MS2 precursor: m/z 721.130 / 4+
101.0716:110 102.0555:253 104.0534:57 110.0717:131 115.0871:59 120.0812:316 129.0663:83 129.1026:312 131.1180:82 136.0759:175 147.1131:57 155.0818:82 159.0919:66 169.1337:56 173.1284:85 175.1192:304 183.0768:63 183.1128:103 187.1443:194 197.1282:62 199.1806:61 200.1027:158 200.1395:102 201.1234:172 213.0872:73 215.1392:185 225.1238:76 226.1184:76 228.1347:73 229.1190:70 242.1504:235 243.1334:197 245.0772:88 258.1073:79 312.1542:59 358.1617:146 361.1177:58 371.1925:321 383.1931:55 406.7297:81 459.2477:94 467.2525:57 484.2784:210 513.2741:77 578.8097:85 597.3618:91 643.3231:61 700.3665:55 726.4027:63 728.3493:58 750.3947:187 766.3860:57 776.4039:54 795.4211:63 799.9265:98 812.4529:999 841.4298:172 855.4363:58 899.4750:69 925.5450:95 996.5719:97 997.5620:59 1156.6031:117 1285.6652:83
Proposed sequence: IQEIIEDLEAQVTLEC[Carbamidomethyl]AIPQKFHR selected as M+1
Chance of being right: 90%
Formula: C127H206N34O40S
Theoretical neutral mass: 2879.4851 Da
Protein match: Vigilin (HDLBP, Q00341)
Species: Homo sapiens
Order not fixed by the main ion series: I1-Q2, L8-E9, A10-Q11, T13-L14, P19-K21, F22-H23
Assigned peaks:
101.0716 imm. Q
102.0555 imm. E
110.0717 imm. H
120.0812 imm. F
173.1284 internal VT-CO
175.1192 y1
183.1128 internal VT-H2O
187.1443 internal TL-CO
197.1282 internal TL-H2O
200.1027 internal AQ
200.1395 internal QV-CO
201.1234 internal VT
215.1392 internal TL
225.1238 b2-NH3
226.1184 internal PQ
228.1347 internal QV
229.1190 internal DL
242.1504 b2
243.1334 internal EI
245.0772 internal ED
258.1073 internal QE
358.1617 internal IED
361.1177 internal EC[Carbamidomethyl]A
371.1925 b3
406.7297 y6^2
459.2477 y3
467.2525 b4-NH3
484.2784 b4
578.8097 y9^2
597.3618 b5
643.3231 y10^2
726.4027 b6
750.3947 y12^2
795.4211 y6-NH3
799.9265 y13^2
812.4529 y6
841.4298 b7
855.4363 y14-NH3^2
899.4750 y15^2
925.5450 y7
996.5719 y8
1156.6031 y9

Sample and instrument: Biological source: Homo sapiens. Experimental condition: material: peripheral blood mononuclear cells; treatment: inflammatory stimulation plus dexamethasone; extract: nuclear proteins; method: Q Exactive LC-MS/MS. Enzyme: trypsin. Fragmentation technique: HCD.